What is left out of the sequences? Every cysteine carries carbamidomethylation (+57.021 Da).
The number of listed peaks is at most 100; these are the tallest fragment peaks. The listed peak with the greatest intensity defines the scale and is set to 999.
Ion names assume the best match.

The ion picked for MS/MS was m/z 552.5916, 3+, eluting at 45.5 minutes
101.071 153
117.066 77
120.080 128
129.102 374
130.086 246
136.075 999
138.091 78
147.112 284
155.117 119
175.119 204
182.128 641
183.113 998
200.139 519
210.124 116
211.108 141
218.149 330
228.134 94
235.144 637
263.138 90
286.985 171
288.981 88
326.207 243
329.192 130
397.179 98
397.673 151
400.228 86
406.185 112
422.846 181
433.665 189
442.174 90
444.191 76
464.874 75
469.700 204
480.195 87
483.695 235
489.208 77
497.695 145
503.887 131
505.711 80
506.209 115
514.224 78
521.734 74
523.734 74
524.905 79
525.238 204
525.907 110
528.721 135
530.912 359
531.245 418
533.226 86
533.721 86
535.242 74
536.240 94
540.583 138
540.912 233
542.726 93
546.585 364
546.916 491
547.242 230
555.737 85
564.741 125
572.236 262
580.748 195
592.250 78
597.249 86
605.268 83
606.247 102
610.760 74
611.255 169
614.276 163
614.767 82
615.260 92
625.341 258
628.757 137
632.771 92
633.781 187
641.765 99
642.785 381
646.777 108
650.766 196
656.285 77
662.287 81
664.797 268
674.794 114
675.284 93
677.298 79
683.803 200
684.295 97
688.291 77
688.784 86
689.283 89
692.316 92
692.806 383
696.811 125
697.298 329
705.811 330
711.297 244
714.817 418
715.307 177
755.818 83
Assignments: y1 +K (147.11), y2 +A (218.15), y7^2 (406.19), y9^2 +TD (514.22), y10^2 +T (564.74), y11^2 +V (614.28), y12^2 +G (642.79), y14^2 +GS (714.82), b2 +QV (228.13), y1-H2O (129.10), y1-NH3 (130.09), y7-H2O^2 (397.18), y7-NH3^2 (397.67), y9-NH3^2 (505.71), y10-H2O^2 (555.74), y11-H2O^2 (605.27), y12-H2O^2 (633.78), y13-H2O^2 (677.30), y14-H2O^2 (705.81), b2-H2O (210.12), b2-NH3 (211.11), a1 (101.07), a2 (200.14), prec-H2O^3 (546.59), prec-NH3^3 (546.92)
Proposed sequence: QVGSGVTTDQVQAEAK with a potassium ion in place of a proton (+37.956 Da); the site is not settled (confidence 90%)
Observed mass: 1654.753 Da

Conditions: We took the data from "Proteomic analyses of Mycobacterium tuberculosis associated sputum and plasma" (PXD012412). Species in the dataset: Mycobacterium tuberculosis and Homo sapiens. Experimental condition: material: blood plasma; extract: FASP tryptic digest. The digestion used trypsin. Mass spectrometer: Q Exactive. Fragmentation method: HCD.